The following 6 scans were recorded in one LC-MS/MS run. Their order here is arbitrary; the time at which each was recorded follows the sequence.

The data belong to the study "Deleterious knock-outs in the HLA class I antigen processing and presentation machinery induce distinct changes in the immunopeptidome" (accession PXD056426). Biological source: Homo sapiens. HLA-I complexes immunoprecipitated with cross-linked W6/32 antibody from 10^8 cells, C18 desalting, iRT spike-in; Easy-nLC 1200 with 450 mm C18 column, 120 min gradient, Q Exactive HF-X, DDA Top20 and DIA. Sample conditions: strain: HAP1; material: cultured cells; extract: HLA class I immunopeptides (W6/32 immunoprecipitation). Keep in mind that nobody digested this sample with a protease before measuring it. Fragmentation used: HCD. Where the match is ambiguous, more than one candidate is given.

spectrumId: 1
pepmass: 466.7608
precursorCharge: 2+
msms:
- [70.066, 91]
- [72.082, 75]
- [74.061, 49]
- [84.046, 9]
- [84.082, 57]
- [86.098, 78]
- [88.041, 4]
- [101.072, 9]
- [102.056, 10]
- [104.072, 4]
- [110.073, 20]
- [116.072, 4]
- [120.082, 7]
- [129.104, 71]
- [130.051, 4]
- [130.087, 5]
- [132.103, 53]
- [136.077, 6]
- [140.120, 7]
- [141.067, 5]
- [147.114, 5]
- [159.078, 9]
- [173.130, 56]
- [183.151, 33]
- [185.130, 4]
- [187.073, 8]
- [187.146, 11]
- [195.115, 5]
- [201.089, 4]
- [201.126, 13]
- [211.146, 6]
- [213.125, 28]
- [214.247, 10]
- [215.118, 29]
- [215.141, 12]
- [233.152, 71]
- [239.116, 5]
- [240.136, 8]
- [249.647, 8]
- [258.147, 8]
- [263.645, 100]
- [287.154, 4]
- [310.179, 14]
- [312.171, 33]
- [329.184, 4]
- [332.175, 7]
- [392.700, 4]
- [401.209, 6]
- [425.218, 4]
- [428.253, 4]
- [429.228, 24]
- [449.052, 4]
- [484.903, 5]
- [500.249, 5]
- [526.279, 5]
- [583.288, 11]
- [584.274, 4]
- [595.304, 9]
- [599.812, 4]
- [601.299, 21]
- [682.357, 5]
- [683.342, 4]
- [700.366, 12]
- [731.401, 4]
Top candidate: KEAGNTVTL [very strong]
Fragment matches: imm(L/I) (86.098), imm(V) (72.082), y2 (233.152), imm(K-NH3) (84.082), y1 (132.103), imm(T) (74.061), b6 (601.299), b7 (700.366), y2-H2O (215.141), b6-H2O (583.288), imm(E) (102.056), imm(E-H2O) (84.046), b2 (258.147), b2-H2O (240.136), b8 2+ (401.209), b7-H2O (682.357), b5 (500.249), b3 (329.184), b6-NH3 (584.274), b7-NH3 (683.342), b8-NH3 2+ (392.700)
Recorded at 40.9 min

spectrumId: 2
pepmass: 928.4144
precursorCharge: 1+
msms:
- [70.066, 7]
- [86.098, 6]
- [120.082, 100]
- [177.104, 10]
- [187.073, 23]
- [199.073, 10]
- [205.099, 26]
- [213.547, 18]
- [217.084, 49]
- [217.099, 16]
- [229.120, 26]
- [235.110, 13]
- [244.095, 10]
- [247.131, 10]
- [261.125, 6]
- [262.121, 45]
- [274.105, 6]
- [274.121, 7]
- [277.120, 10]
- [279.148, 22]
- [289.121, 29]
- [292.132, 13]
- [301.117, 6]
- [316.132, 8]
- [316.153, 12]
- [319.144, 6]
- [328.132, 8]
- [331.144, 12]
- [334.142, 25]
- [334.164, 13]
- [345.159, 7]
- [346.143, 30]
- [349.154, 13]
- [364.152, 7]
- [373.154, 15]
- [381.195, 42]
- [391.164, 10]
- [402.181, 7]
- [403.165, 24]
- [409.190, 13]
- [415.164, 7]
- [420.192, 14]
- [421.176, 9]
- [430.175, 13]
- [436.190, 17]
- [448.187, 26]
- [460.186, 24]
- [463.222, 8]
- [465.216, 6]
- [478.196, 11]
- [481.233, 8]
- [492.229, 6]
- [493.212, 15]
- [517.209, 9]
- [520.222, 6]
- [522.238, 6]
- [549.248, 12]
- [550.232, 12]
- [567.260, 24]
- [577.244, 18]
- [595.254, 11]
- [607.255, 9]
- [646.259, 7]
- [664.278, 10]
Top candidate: GEFGGFSEV [very strong]
Fragment matches: imm(F) (120.082), int(FGG) (262.121), int(FSE-H2O) (346.143), y2-H2O (229.120), b5 (448.187), b3 (334.142), a6 (567.260), b2 (187.073), b6-H2O (577.244), b4-H2O (373.154), a5 (420.192), int(GGFS) (349.154), y3 (334.164), int(GFS) (292.132), int(FGGF) (409.190), b5-H2O (430.175), y3-H2O (316.153), b6 (595.254), b7-H2O (664.278), b4 (391.164), y2 (247.131), int(GFSE) (421.176), y4-H2O (463.222), y4 (481.233), int(FSE) (364.152), int(GFS-H2O) (274.121)
Recorded at 83.7 min

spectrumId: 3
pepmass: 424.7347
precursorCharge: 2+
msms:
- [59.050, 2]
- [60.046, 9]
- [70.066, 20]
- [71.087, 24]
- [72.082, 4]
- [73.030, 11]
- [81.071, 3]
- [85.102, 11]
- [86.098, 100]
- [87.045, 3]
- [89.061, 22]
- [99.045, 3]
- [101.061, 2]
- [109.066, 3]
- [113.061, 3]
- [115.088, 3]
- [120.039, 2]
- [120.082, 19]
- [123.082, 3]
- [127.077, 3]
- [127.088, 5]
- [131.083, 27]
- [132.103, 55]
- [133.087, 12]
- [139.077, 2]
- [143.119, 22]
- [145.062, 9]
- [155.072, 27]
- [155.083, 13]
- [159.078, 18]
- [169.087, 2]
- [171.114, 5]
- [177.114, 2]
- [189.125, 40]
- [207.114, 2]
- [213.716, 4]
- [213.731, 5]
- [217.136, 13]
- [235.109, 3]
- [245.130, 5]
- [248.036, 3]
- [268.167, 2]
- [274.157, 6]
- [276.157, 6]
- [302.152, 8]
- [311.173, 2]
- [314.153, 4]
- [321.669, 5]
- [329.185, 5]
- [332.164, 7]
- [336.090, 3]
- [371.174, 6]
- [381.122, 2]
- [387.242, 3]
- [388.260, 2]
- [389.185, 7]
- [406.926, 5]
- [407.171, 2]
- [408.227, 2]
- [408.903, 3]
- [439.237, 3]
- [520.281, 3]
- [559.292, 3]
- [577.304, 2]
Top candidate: SAIGPFSGL [very strong]
Fragment matches: imm(L/I) (86.098), y1 (132.103), y2 (189.125), a2 (131.083), imm(P) (70.066), imm(F) (120.082), b2 (159.078), int(GP) (155.083), int(PF-CO) (217.136), a1 (60.046), int(SG) (145.062), int(GPF) (302.152), int(GPFS) (389.185), int(PFS) (332.164), y3 (276.157), int(PF) (245.130), y2-H2O (171.114), b4 (329.185), int(GP-CO) (127.088), int(PFS-H2O) (314.153), y5 (520.281), y6-H2O (559.292), int(FS) (235.109), y6 (577.304), b4-H2O (311.173), int(FS-CO) (207.114), int(IGP) (268.167), b5-H2O (408.227)
Recorded at 102.0 min

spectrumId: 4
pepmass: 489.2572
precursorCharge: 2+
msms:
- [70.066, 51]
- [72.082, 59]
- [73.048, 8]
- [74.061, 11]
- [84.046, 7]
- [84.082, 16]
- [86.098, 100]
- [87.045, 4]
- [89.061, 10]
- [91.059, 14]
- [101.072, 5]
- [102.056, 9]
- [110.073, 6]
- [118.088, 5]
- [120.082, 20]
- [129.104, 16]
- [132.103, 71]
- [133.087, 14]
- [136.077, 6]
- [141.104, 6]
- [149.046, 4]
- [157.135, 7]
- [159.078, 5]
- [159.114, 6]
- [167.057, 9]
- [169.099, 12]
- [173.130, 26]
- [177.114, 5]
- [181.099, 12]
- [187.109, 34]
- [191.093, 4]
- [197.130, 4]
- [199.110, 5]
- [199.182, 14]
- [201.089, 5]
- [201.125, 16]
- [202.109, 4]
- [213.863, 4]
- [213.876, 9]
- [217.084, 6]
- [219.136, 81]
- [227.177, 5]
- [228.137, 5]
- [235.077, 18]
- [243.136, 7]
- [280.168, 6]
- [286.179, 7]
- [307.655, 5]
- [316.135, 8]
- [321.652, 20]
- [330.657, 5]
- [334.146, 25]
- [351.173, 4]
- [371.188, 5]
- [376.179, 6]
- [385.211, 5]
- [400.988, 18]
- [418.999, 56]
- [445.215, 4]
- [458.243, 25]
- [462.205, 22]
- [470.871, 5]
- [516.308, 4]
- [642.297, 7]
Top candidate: M[Oxidation]SVQPTVSL [very strong]
Fragment matches: imm(L/I) (86.098), y2 (219.136), y1 (132.103), imm(V) (72.082), imm(P) (70.066), int(SV) (187.109), b3 (334.146), b4 (462.205), b2 (235.077), y2-H2O (201.125), int(SV-H2O) (169.099), int(PT-H2O) (181.099), imm(T) (74.061), b3-H2O (316.135), b6-H2O (642.297), imm(Q-NH3) (84.046), int(SV-CO) (159.114), imm(Q) (101.072), int(PT) (199.110), int(PTVS) (385.211), int(VQ) (228.137), y5 (516.308)
Recorded at 74.1 min

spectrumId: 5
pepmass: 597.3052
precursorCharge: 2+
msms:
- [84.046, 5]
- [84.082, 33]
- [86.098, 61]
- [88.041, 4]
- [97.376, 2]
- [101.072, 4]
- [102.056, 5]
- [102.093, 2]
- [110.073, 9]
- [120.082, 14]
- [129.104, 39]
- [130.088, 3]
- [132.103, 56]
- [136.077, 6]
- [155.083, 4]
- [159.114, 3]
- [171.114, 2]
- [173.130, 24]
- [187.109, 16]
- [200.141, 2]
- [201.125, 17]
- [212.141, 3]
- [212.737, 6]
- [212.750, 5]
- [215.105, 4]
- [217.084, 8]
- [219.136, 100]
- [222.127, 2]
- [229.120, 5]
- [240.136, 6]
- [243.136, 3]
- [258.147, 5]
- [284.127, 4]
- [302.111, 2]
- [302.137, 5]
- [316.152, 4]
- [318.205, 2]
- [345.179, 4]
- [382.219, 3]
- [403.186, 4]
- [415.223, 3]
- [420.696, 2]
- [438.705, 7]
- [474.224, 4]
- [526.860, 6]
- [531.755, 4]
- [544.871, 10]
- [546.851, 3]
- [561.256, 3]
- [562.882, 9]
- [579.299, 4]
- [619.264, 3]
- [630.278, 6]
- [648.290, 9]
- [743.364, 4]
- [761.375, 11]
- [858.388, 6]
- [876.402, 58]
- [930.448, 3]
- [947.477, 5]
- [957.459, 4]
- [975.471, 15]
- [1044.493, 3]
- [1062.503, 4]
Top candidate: KESESSLDVSL [very strong]
Fragment matches: y2 (219.136), imm(L/I) (86.098), b8 (876.402), y1 (132.103), imm(K-NH3) (84.082), y2-H2O (201.125), int(VS) (187.109), b9 (975.471), b7 (761.375), b6 (648.290), int(ES) (217.084), b8 2+ (438.705), b6-H2O (630.278), b8-H2O (858.388), b2-H2O (240.136), a9 (947.477), int(LD) (229.120), b2 (258.147), int(DVS) (302.137), imm(E) (102.056), imm(E-H2O) (84.046), int(SSLD) (403.186), imm(D) (88.041), int(DVS-H2O) (284.127), b10 (1062.503), b3 (345.179), b10 2+ (531.755), int(SLD) (316.152), b9-H2O (957.459), b7-H2O (743.364), b4 (474.224), int(DV) (215.105), int(VS-CO) (159.114), y4-H2O (415.223), b5 (561.256), b10-H2O (1044.493), y3 (318.205)
Recorded at 66.8 min

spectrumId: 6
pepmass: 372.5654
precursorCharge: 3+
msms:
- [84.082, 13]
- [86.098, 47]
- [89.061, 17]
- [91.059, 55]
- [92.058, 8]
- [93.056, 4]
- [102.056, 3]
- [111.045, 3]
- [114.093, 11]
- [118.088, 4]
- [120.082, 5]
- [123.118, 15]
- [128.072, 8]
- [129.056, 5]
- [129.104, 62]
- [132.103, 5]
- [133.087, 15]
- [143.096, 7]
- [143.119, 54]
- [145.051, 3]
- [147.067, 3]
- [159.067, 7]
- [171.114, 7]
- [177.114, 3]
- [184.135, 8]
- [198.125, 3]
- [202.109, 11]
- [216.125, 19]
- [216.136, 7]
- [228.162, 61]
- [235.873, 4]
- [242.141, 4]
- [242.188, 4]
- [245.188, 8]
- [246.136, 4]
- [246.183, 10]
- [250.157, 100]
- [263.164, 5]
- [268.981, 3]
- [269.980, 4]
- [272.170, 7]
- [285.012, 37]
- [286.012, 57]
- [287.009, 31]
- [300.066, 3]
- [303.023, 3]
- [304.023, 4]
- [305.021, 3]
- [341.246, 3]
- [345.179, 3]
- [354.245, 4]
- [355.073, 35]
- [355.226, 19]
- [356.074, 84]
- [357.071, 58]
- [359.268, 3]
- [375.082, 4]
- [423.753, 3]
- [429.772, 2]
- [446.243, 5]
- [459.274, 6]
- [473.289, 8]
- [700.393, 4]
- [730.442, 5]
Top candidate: GLSKEELLKV [very strong]
Fragment matches: a2 (143.119), imm(L/I) (86.098), imm(K-NH3) (84.082), y2 (246.183), y8 2+ (473.289), b2 (171.114), y6 (730.442), y1 (118.088), imm(E) (102.056), y3 (359.268), y7 2+ (429.772)
Recorded at 62.1 min